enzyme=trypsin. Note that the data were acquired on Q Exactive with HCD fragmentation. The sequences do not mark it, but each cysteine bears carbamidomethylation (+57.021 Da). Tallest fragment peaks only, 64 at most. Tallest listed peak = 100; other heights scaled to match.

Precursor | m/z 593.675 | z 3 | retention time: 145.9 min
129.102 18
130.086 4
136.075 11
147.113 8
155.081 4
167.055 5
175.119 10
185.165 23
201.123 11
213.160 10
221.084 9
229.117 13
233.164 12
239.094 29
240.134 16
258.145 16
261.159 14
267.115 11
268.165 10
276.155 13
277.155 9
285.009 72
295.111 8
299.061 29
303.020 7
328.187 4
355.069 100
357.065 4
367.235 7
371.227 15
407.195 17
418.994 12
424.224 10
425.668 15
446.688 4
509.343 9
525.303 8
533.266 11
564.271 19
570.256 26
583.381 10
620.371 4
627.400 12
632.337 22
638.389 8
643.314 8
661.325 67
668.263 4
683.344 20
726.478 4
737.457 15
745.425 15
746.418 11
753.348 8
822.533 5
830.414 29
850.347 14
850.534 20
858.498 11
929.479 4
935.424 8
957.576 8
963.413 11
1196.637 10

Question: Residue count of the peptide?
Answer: It contains 15 residues.

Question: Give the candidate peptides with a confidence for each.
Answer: VLEKLPGLVFLYMEK
Probability correct: 0.99

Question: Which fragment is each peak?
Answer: y1-H2O at 129.102 | y1-NH3 at 130.086 | imm Y at 136.075 | y1 at 147.113 | a2 at 185.165 | b2 at 213.160 | y2-H2O at 258.145 | internal LPG at 268.165 | y2 at 276.155 | internal PGLV at 367.235 | internal LEK at 371.227 | y3 at 407.195 | internal FLY at 424.224 | y4 at 570.256 | b5 at 583.381 | y5 at 683.344 | b7 at 737.457 | y6 at 830.414 | b8 at 850.534 | y7 at 929.479 | y10 at 1196.637

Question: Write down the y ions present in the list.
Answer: y1, y2, y3, y4, y5, y6, y7 and y10.